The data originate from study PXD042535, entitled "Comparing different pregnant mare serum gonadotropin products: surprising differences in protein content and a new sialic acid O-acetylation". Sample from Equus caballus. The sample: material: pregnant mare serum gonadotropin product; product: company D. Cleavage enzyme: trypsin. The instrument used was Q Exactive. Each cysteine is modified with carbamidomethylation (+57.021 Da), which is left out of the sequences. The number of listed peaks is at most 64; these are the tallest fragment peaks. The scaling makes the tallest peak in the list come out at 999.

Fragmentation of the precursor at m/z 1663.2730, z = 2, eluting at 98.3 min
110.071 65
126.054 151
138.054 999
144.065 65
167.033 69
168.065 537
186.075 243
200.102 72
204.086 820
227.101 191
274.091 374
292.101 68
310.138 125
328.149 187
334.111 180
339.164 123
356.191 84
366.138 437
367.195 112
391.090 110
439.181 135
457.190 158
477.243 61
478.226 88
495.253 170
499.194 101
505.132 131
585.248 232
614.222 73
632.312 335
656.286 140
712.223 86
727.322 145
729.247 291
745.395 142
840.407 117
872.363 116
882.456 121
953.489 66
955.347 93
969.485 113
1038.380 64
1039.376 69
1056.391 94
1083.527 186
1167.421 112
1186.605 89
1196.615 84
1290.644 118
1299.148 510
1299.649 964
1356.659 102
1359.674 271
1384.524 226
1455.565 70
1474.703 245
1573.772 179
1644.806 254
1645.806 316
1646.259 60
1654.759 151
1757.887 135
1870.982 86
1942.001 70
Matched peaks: 367.195 = y3, 495.253 = y4, 632.312 = y5, 745.395 = y6, 882.456 = y7, 969.485 = y8, 1083.527 = y9, 1196.615 = y10, 1359.674 = y11, 1474.703 = y12, 1573.772 = y13, 1644.806 = y14, 1757.887 = y15, 1870.982 = y16, 1942.001 = y17, 1299.148 = y23(2+), 1356.659 = y24(2+), 339.164 = b3, 499.194 = b4, 614.222 = b5, 729.247 = b6, 955.347 = b8, 1056.391 = b9, 1384.524 = b12, 1455.565 = b13, 477.243 = y4-H2O, 478.226 = y4-NH3, 1290.644 = y23-NH3(2+), 712.223 = b6-NH3, 1038.380 = b9-H2O, 1167.421 = b10-H2O, 1654.759 = p-NH3(2+), 310.138 = internal PET-H2O, 328.149 = internal PET, 391.090 = internal CDD, 457.190 = internal PETE, 505.132 = internal NCDD, 585.248 = internal PETEQ, 656.286 = internal PETEQA, 110.071 = imm. H, 1039.376 = b9-H2O+i, 1299.649 = y23(2+)+i, 1645.806 = y14+i
What it could be:
#1 [Gln->pyro-Glu]-QLNCDDPETEQAALLAVDYINSHIHQGYK: 0.99
Elemental formula: C144H217N39O50S | Calculated mass: 3324.5357 Da | Error: -1.3 ppm | Matched intensity: 59% | Bonds covered: 21 of 28 | Organism: Equus caballus | Neutral mass: 3324.531 Da